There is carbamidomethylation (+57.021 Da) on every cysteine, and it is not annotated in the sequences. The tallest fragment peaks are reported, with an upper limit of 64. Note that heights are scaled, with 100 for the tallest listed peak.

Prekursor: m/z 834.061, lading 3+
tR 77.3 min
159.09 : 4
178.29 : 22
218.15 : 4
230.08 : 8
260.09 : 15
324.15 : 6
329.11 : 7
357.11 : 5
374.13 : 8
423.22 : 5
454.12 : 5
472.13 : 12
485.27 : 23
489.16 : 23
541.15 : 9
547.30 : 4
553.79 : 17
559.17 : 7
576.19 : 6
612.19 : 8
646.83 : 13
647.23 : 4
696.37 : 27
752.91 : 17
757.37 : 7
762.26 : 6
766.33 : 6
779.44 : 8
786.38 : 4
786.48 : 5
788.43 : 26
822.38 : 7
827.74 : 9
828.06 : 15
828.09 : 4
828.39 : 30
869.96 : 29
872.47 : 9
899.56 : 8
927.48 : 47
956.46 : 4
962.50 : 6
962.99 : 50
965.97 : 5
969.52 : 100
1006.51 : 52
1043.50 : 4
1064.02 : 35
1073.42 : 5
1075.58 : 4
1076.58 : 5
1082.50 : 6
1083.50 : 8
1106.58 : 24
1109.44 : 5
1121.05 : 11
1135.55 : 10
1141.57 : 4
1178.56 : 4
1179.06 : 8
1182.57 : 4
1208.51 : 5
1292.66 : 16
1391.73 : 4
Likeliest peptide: SGDNDSADYALVWHPPVEMLAGR
Confidence: firm
Competing matches: -
Chemical formula: C109H162N30O36S | Monoisotopic mass: 2499.1489 Da | Explained intensity: 80% | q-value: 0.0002 | Protein: Glyoxylate/hydroxypyruvate reductase A (ghrA, P75913) | Protein positions: 33-55 | Order taken from the database: S1-G2, P16-E18, M19-R23
Matched peaks: [(159.09, "imm W"), (230.08, "int DN"), (260.09, "b3"), (324.15, "int WH"), (357.11, "b4-NH3"), (374.13, "b4"), (423.22, "int VWH"), (472.13, "b5-NH3"), (485.27, "y9^2"), (489.16, "b5"), (547.30, "y5"), (553.79, "y10^2"), (559.17, "b6-NH3"), (576.19, "b6"), (646.83, "y11^2"), (647.23, "b7"), (696.37, "y12^2"), (752.91, "y13^2"), (762.26, "b8"), (766.33, "b14^2"), (788.43, "y14^2"), (828.06, "precursor-H2O^3"), (828.39, "precursor-NH3^3"), (869.96, "y15^2"), (872.47, "y8"), (927.48, "y16^2"), (962.99, "y17^2"), (969.52, "y9"), (1006.51, "y18^2"), (1064.02, "y19^2"), (1106.58, "y10"), (1109.44, "b11"), (1121.05, "y20^2"), (1178.56, "y21^2"), (1179.06, "y21^2 iso1"), (1208.51, "b12"), (1292.66, "y11"), (1391.73, "y12")]

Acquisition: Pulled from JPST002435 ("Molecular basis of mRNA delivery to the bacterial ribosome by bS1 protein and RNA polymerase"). Sample origin: Escherichia coli. Sample conditions: fraction: peptide SEC fraction 8. The proteins were cleaved with trypsin. Tandem mass spectra were obtained on Orbitrap Fusion Lumos by means of HCD fragmentation.